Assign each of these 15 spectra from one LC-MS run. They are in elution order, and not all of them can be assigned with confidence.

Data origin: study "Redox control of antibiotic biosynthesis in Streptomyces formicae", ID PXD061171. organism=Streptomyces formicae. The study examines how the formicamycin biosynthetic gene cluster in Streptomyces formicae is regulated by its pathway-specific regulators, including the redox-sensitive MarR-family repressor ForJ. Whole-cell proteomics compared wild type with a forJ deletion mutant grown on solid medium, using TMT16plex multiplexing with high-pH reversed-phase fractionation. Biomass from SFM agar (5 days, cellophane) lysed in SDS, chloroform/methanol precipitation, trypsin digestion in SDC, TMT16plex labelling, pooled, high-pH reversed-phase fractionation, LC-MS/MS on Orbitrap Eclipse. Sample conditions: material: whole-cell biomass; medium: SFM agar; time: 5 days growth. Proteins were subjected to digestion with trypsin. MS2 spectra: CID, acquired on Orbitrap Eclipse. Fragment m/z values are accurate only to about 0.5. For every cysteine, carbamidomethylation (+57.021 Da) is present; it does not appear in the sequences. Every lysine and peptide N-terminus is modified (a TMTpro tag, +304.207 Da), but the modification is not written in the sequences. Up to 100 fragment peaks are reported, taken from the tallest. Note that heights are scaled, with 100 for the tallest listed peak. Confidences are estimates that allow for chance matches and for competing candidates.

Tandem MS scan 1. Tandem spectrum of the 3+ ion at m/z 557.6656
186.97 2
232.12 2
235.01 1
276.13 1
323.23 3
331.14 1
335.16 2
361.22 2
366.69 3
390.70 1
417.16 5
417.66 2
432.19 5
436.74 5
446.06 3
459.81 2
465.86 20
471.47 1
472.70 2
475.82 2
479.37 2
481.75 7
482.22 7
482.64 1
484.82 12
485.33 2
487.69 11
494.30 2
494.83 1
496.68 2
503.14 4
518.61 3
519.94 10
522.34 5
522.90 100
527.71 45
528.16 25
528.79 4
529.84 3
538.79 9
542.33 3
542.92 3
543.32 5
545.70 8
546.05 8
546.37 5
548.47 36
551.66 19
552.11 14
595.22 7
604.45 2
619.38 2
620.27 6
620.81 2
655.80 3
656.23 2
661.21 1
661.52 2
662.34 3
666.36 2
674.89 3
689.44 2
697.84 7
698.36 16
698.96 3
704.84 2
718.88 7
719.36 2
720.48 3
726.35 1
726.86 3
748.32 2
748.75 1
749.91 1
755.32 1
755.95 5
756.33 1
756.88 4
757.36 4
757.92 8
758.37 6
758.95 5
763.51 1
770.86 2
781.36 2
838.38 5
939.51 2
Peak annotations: none made
Call: no peptide assigned

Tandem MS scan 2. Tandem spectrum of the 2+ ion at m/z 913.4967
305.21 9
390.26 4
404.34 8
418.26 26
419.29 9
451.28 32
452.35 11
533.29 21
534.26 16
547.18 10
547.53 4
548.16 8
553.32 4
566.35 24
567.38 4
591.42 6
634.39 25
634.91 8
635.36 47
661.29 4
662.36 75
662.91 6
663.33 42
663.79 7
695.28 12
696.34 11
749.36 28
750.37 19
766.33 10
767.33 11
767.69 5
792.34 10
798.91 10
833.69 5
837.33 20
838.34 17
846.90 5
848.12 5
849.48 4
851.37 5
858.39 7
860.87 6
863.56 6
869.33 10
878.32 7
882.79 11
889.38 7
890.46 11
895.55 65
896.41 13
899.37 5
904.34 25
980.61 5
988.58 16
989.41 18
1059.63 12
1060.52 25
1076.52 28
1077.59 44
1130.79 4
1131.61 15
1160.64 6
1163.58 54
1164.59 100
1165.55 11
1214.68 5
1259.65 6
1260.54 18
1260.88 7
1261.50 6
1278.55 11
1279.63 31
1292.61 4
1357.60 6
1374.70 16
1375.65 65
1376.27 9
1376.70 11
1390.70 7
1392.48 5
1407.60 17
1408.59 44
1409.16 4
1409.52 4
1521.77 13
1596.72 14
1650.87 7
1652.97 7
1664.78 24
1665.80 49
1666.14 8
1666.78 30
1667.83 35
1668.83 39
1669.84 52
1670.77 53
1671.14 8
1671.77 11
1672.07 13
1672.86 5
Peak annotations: none made
Call: no peptide assigned

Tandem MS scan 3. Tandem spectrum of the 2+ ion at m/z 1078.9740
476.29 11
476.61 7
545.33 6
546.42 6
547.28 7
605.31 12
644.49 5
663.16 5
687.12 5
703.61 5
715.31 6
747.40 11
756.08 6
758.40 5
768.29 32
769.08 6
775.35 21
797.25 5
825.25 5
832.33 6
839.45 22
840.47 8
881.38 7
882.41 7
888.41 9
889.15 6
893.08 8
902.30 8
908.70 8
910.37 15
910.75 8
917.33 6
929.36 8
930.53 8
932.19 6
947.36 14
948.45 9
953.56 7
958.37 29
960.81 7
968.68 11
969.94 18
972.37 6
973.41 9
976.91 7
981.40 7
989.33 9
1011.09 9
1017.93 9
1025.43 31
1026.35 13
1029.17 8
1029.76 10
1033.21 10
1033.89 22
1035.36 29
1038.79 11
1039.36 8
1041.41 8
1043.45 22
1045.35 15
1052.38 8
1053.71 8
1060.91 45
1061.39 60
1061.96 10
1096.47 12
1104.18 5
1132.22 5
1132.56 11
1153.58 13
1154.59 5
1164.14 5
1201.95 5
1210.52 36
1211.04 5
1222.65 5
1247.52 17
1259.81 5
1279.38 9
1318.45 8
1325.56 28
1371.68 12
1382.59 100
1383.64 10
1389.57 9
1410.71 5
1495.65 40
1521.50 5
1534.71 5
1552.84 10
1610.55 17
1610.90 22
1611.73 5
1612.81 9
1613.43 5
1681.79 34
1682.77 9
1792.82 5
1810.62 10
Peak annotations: none made
Call: unknown

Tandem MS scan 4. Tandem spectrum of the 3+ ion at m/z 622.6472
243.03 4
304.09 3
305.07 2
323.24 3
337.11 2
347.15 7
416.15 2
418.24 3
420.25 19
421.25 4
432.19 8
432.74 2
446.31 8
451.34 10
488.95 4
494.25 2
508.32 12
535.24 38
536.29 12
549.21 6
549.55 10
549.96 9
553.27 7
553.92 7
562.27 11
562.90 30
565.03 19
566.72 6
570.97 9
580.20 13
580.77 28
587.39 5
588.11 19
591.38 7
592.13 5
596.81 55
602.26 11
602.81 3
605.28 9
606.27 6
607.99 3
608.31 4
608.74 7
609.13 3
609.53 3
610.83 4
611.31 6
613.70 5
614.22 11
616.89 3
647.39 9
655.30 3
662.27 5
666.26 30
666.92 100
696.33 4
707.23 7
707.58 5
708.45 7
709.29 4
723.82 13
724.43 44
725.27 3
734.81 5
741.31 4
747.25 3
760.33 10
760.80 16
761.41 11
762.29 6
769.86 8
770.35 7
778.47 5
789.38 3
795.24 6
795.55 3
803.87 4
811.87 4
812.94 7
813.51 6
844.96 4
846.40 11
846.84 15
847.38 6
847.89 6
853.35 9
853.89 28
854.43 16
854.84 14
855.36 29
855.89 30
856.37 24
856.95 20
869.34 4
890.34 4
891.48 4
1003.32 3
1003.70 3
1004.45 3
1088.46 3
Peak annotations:
m/z 347.15: y3 +TAR
m/z 662.27: y5 +WE
m/z 761.41: y6 +V
m/z 890.34: y7 +E
m/z 580.77: y9(2+) +RL
m/z 666.26: y11(2+) +GD
m/z 723.82: y12(2+) +D
m/z 420.25: b1 +D
m/z 535.24: b2 +D
m/z 707.23: b4 +GD
m/z 760.80: b10(2+)
m/z 846.84: b12(2+) +TA
m/z 421.25: b1+i
m/z 536.29: b2+i
m/z 762.29: y6+i
Call: DDGDRLEVWETAR
Estimated confidence: fairly confident
Matched intensity: 20%

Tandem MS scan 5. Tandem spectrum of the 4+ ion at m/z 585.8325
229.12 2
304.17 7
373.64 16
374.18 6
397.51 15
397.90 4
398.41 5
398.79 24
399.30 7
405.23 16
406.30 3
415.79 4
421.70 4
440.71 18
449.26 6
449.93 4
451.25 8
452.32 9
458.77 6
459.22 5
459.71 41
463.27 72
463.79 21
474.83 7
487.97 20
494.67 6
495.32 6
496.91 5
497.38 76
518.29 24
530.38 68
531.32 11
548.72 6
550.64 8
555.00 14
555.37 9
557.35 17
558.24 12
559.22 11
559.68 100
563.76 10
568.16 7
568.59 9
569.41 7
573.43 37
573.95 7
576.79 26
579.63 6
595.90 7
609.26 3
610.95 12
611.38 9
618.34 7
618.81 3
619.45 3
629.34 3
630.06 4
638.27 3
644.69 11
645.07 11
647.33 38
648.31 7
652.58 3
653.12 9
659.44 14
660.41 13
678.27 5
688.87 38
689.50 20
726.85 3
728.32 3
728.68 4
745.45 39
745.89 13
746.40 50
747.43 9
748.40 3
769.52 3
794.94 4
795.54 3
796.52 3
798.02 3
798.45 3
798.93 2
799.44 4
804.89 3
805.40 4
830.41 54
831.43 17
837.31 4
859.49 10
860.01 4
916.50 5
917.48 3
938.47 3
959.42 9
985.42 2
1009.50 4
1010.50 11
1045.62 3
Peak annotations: none made
Call: no reliable match

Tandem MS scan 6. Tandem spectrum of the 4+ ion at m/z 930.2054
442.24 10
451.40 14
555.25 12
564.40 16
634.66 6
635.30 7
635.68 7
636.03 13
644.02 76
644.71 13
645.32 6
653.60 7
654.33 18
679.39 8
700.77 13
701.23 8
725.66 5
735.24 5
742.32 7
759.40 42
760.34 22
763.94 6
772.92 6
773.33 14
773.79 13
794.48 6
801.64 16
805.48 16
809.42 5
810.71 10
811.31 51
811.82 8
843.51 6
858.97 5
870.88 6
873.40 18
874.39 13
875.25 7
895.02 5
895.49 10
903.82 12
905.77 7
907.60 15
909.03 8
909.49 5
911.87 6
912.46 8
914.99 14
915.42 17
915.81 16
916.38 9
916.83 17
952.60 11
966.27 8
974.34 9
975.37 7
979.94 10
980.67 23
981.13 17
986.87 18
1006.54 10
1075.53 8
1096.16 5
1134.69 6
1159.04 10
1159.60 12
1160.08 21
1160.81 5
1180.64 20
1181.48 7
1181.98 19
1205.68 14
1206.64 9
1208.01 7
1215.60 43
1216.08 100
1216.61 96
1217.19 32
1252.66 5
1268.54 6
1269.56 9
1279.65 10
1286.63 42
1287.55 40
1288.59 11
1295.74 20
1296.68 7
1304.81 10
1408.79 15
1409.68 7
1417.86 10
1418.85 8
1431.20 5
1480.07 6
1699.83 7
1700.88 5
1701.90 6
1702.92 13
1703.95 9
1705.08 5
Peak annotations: none made
Call: unknown

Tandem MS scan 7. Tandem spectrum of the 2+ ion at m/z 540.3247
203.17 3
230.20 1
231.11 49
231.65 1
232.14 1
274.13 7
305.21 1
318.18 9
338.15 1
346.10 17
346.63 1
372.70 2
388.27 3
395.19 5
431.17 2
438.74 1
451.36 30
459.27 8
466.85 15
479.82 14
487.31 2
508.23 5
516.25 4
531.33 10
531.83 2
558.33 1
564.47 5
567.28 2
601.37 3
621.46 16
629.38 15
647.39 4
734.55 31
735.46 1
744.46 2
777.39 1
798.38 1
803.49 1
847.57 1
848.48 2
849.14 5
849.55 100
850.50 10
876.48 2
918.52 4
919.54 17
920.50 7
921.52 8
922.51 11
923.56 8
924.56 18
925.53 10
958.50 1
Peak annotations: none made
Call: no confident match

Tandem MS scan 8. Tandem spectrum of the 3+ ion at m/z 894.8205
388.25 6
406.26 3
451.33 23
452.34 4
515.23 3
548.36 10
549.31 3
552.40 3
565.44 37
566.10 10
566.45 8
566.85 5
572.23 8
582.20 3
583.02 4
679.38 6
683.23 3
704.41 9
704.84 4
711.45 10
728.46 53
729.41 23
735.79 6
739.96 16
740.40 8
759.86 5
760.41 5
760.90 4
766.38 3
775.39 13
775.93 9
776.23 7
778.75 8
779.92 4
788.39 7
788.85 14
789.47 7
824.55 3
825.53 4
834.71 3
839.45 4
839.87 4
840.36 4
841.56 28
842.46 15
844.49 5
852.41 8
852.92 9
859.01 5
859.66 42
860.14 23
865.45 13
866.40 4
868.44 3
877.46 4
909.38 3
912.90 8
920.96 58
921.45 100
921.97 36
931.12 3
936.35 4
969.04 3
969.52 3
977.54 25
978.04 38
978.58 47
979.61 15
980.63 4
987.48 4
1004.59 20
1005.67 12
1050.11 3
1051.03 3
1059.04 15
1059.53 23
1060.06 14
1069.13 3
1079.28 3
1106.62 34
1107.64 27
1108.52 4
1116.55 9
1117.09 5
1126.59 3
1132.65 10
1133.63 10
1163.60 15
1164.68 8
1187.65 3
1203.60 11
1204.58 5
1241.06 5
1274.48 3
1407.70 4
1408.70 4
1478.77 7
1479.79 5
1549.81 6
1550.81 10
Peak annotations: none made
Call: none found

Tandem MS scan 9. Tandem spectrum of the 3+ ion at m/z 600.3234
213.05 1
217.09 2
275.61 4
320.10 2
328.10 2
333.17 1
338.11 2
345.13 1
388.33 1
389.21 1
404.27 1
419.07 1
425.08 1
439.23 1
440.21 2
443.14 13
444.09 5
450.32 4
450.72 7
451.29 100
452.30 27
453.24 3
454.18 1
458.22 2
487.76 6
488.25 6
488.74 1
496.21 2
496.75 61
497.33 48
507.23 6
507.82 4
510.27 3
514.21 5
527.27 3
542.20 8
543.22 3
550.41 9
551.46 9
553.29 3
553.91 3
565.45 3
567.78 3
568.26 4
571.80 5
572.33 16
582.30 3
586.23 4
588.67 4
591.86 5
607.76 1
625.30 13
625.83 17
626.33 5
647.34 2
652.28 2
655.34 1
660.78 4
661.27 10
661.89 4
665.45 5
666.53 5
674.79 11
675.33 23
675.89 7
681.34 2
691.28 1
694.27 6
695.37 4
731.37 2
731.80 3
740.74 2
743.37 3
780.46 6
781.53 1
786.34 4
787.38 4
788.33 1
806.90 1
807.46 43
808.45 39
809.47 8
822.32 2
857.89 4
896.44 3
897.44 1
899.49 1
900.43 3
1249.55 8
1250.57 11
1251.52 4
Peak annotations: none made
Call: unknown

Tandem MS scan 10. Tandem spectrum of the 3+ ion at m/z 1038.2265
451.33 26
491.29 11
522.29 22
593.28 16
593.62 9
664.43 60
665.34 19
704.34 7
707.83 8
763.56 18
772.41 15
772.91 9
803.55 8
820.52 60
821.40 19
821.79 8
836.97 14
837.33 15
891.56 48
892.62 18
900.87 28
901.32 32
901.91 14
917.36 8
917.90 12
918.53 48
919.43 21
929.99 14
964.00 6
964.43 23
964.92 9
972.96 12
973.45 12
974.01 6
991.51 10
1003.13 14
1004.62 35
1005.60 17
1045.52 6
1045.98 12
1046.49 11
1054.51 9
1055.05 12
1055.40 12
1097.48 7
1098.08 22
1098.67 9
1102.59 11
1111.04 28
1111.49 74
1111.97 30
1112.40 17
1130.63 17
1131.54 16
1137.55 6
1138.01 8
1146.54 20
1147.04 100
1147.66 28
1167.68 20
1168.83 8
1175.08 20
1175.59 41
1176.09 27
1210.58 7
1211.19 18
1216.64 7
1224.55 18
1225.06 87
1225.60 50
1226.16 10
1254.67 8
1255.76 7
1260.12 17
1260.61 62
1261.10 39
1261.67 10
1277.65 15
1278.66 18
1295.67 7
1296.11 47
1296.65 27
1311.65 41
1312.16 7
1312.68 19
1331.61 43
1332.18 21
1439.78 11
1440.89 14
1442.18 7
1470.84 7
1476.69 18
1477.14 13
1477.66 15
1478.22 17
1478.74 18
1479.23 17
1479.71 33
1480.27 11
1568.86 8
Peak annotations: none made
Call: unassigned

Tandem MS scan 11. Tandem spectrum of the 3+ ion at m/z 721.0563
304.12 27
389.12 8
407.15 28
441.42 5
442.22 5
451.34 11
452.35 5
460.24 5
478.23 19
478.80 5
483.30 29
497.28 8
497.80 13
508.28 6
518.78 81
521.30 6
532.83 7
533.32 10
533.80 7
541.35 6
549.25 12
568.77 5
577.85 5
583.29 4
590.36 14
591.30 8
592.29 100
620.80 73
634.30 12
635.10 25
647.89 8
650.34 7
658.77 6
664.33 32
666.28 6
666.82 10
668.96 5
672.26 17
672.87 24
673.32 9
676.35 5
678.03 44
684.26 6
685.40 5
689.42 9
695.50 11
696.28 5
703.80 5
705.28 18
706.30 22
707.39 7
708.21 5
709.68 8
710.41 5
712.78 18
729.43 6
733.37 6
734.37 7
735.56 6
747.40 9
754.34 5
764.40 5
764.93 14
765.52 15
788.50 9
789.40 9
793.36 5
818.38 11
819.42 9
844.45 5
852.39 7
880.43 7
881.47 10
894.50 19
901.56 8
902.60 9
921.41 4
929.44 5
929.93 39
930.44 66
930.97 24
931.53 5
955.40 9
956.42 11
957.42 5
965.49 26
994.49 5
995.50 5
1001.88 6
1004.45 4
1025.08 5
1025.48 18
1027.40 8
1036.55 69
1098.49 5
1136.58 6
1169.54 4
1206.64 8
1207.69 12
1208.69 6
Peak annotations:
m/z 304.12: y2 +ER
m/z 634.30: y6
m/z 705.28: y7 +A
m/z 818.38: y8 +L
m/z 955.40: y9 +H
m/z 478.23: y9(2+)
m/z 549.25: y11(2+) +AA
m/z 733.37: b4
m/z 880.43: b5 +F
m/z 1206.64: b9
m/z 672.87: b10(2+) +H
m/z 764.93: b12(2+) +LA
m/z 929.93: b16(2+)
Call: SLVEFLAAAHLAGTGDER
Estimated confidence: leaning

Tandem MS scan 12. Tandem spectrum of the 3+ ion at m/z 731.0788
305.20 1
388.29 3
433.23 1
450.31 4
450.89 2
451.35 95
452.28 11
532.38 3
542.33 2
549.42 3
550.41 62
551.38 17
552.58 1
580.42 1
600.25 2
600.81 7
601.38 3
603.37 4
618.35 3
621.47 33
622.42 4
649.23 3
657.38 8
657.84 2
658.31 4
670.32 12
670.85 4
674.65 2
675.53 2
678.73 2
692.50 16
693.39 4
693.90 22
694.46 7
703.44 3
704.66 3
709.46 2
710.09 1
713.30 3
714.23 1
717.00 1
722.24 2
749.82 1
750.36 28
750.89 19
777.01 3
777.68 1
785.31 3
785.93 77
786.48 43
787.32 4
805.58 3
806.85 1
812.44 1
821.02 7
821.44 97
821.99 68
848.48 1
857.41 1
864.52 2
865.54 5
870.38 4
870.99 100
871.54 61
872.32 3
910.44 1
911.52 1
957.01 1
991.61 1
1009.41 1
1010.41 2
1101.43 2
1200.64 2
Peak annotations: none made
Call: not identified

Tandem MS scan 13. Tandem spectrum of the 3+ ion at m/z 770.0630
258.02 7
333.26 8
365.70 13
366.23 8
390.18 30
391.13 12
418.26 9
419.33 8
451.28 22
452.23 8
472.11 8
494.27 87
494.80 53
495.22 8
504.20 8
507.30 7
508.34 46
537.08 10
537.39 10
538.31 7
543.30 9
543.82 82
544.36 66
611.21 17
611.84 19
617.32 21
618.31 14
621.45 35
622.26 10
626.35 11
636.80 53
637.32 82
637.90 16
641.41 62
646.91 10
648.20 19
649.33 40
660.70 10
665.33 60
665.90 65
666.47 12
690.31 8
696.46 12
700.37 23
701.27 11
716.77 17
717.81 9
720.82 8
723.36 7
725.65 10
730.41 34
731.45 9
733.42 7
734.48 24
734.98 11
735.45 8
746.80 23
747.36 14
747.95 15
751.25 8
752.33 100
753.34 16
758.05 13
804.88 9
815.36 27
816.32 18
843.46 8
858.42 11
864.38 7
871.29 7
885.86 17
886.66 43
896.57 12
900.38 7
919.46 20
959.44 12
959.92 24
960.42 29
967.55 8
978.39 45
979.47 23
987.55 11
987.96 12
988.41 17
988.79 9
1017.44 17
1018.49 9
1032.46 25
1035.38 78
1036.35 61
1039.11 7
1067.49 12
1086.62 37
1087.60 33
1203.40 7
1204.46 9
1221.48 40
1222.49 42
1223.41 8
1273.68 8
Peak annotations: none made
Call: no peptide assigned

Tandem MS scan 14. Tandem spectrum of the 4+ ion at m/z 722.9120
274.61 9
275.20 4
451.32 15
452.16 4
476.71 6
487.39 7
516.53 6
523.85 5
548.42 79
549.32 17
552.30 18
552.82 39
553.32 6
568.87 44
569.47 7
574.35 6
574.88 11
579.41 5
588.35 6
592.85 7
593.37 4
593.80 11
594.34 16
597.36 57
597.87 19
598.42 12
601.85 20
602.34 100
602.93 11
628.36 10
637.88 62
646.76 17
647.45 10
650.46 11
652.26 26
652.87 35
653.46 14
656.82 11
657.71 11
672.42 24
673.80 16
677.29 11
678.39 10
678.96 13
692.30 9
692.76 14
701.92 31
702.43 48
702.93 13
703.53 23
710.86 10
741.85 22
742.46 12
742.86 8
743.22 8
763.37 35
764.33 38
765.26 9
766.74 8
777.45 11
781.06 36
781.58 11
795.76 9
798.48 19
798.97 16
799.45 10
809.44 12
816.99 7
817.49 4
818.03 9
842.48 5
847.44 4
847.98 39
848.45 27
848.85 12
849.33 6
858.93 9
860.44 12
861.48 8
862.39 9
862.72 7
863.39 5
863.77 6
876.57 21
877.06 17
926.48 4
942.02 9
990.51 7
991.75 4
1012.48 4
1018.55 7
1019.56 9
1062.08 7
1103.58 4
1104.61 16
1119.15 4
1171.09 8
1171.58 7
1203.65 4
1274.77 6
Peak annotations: none made
Call: none found

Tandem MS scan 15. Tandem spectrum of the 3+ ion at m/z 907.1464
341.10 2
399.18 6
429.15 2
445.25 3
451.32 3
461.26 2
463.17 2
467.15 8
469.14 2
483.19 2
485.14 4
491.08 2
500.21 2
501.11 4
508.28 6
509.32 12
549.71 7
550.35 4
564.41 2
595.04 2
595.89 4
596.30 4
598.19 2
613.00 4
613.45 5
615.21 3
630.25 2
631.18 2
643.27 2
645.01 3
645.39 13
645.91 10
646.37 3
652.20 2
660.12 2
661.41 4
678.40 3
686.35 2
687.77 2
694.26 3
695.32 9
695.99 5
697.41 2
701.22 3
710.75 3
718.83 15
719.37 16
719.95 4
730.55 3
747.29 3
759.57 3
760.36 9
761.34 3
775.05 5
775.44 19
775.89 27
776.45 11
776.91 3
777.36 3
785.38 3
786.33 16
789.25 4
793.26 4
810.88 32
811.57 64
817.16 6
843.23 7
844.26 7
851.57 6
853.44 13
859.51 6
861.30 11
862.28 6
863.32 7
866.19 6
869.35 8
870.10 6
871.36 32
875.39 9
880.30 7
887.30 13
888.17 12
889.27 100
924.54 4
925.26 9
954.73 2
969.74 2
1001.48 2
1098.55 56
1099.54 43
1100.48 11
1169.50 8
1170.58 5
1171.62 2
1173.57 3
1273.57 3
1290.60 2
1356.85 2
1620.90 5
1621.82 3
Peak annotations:
m/z 1001.48: y8
m/z 1098.55: y9 +P
m/z 1169.50: y10 +A
m/z 652.20: b3 +ESM
m/z 645.39: b9(2+)
m/z 719.37: b10(2+) +F
m/z 775.89: b11(2+) +L
m/z 1620.90: b12 +A
m/z 810.88: b12(2+)
m/z 859.51: b13(2+) +P
m/z 887.30: y7-NH3
m/z 1173.57: b8-NH3
m/z 1170.58: y10+i
m/z 1621.82: b12+i
Call: ESMPEAQLVFLAPPSWDELVR selected as M+1
Estimated confidence: fairly confident
Matched intensity: 23%